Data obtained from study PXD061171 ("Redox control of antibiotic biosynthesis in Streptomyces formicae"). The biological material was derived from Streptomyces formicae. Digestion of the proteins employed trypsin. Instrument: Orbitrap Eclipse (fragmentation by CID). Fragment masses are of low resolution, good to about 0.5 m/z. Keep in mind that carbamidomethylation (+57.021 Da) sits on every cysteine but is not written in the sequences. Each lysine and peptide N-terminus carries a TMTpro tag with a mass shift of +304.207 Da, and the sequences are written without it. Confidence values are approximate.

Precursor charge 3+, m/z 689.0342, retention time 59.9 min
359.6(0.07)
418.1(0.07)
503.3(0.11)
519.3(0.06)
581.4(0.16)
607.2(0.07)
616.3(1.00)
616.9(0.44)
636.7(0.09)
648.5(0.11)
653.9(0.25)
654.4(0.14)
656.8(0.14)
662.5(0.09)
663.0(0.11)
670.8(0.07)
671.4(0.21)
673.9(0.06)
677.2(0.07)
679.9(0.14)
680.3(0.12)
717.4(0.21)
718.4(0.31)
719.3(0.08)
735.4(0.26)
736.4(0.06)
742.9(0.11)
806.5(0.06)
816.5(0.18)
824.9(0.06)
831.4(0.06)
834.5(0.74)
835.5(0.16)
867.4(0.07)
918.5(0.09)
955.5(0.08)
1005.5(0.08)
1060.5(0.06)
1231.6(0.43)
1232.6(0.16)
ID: TLESVPESSIHYTAAR
Confidence: confident
Mods: only the fixed ones | Mass error: -0.2 ppm | Explained intensity: 67% | Backbone bonds with an ion: 9 of 15 | From protein: Serine/threonine-protein kinase PknG (KY5_2808, A0A291Q8I0) | Position in protein: 694-709 | Precursor neutral mass: 2064.081 Da | Order taken from the database: T1-L2, P6-E7, Y12-R16
Assigned peaks:
581.4  y5
718.4  y6
359.6  y6++
831.4  y7
918.5  y8
1005.5  y9
503.3  y9++
1231.6  y11
616.3  y11++
519.3  b2
648.5  b3
735.4  b4
834.5  b5
1060.5  b7
742.9  b11++
717.4  b4-H2O
816.5  b5-H2O
806.5  a5
719.3  y6 isotope
736.4  b4 isotope
835.5  b5 isotope
1232.6  y11 isotope